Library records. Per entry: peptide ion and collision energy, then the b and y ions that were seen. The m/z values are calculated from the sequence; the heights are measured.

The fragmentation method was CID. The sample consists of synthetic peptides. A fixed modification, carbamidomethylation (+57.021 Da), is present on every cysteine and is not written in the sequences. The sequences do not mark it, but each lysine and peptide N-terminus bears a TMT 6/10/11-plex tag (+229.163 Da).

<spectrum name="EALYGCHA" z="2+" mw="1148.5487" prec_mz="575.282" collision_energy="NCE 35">
<data>
<peak moz="227.114" relInt="21" assignment="y2"/>
<peak moz="359.213" relInt="4" assignment="b1"/>
<peak moz="387.145" relInt="5" assignment="y3"/>
<peak moz="396.179" relInt="2" assignment="y7 2+"/>
<peak moz="430.250" relInt="8" assignment="b2"/>
<peak moz="444.166" relInt="11" assignment="y4"/>
<peak moz="530.758" relInt="91" assignment="b7 2+"/>
<peak moz="543.334" relInt="27" assignment="b3"/>
<peak moz="607.229" relInt="10" assignment="y5"/>
<peak moz="706.397" relInt="28" assignment="b4"/>
<peak moz="720.313" relInt="3" assignment="y6"/>
<peak moz="763.419" relInt="22" assignment="b5"/>
<peak moz="791.350" relInt="5" assignment="y7"/>
<peak moz="923.449" relInt="100" assignment="b6"/>
</data>
</spectrum>

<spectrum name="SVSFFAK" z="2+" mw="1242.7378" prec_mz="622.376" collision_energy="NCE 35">
<data>
<peak moz="317.202" relInt="53" assignment="b1"/>
<peak moz="376.276" relInt="44" assignment="y1"/>
<peak moz="416.271" relInt="43" assignment="b2"/>
<peak moz="447.313" relInt="51" assignment="y2"/>
<peak moz="503.303" relInt="44" assignment="b3"/>
<peak moz="594.381" relInt="73" assignment="y3"/>
<peak moz="650.371" relInt="36" assignment="b4"/>
<peak moz="741.450" relInt="43" assignment="y4"/>
<peak moz="797.440" relInt="42" assignment="b5"/>
<peak moz="828.482" relInt="100" assignment="y5"/>
<peak moz="868.477" relInt="32" assignment="b6"/>
<peak moz="927.550" relInt="40" assignment="y6"/>
</data>
</spectrum>

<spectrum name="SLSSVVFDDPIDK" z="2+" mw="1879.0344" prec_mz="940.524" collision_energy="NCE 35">
<data>
<peak moz="317.202" relInt="2" assignment="b1"/>
<peak moz="376.276" relInt="26" assignment="y1"/>
<peak moz="430.286" relInt="3" assignment="b2"/>
<peak moz="491.303" relInt="5" assignment="y2"/>
<peak moz="517.318" relInt="4" assignment="b3"/>
<peak moz="604.350" relInt="9" assignment="b4"/>
<peak moz="701.440" relInt="100" assignment="y4"/>
<peak moz="703.419" relInt="19" assignment="b5"/>
<peak moz="802.487" relInt="21" assignment="b6"/>
<peak moz="816.466" relInt="23" assignment="y5"/>
<peak moz="949.556" relInt="5" assignment="b7"/>
<peak moz="1064.583" relInt="31" assignment="b8"/>
<peak moz="1078.562" relInt="14" assignment="y7"/>
<peak moz="1177.630" relInt="12" assignment="y8"/>
<peak moz="1179.609" relInt="75" assignment="b9"/>
<peak moz="1276.699" relInt="4" assignment="y9"/>
<peak moz="1363.731" relInt="3" assignment="y10"/>
<peak moz="1389.746" relInt="2" assignment="b11"/>
<peak moz="1450.763" relInt="4" assignment="y11"/>
<peak moz="1504.773" relInt="18" assignment="b12"/>
<peak moz="1563.847" relInt="1" assignment="y12"/>
</data>
</spectrum>

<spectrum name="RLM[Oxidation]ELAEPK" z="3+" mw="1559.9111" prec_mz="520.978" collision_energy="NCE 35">
<data>
<peak moz="237.168" relInt="20" assignment="y2 2+"/>
<peak moz="376.276" relInt="10" assignment="y1"/>
<peak moz="388.220" relInt="20" assignment="b4 2+"/>
<peak moz="444.762" relInt="10" assignment="b5 2+"/>
<peak moz="473.328" relInt="100" assignment="y2"/>
<peak moz="480.281" relInt="30" assignment="b6 2+"/>
<peak moz="544.802" relInt="80" assignment="b7 2+"/>
<peak moz="602.371" relInt="10" assignment="y3"/>
<peak moz="673.408" relInt="10" assignment="y4"/>
</data>
</spectrum>